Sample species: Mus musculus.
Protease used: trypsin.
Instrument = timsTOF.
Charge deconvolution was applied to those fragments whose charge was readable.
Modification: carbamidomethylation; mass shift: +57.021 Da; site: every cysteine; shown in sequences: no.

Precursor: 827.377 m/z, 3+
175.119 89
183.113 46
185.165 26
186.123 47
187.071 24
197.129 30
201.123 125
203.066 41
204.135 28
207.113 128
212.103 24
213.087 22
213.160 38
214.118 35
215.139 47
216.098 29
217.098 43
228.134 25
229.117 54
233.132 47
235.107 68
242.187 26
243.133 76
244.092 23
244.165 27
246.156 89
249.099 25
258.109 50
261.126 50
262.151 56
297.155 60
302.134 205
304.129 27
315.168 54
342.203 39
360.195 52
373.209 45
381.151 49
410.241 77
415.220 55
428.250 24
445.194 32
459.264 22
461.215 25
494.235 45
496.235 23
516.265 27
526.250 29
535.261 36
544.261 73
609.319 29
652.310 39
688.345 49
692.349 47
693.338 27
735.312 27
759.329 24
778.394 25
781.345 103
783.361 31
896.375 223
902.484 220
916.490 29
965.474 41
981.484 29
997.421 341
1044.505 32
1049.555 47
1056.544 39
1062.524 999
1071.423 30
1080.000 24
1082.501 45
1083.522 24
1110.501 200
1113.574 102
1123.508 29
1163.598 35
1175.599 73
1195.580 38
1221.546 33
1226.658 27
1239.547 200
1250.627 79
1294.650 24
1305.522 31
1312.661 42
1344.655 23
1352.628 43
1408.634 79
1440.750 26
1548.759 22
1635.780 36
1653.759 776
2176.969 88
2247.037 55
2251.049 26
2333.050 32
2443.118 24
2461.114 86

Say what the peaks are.
| m/z | ion |
|---|---|
| 175.119 | y1 +R |
| 262.151 | y2 +S |
| 535.261 | y4 +CL |
| 965.474 | y8 |
| 1062.524 | y9 +P |
| 1175.599 | y10 +I |
| 1312.661 | y11 +H |
| 1440.750 | y12 +Q |
| 778.394 | y13(2+) +D |
| 1080.000 | y18(2+) |
| 1123.508 | y19(2+) +S |
| 2333.050 | y20 +S |
| 235.107 | b2 +FS |
| 1305.522 | b11 |
| 1044.505 | y9-H2O |
| 1294.650 | y11-H2O |
| 217.098 | b2-H2O |
| 304.129 | b3-H2O |
| 207.113 | a2 |
| 381.151 | internal DQH |
| 494.235 | internal IDQH |

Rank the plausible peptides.
FSSDCNTIDQHIPSTLECLSR (confidence 99%)

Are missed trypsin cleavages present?
No, none.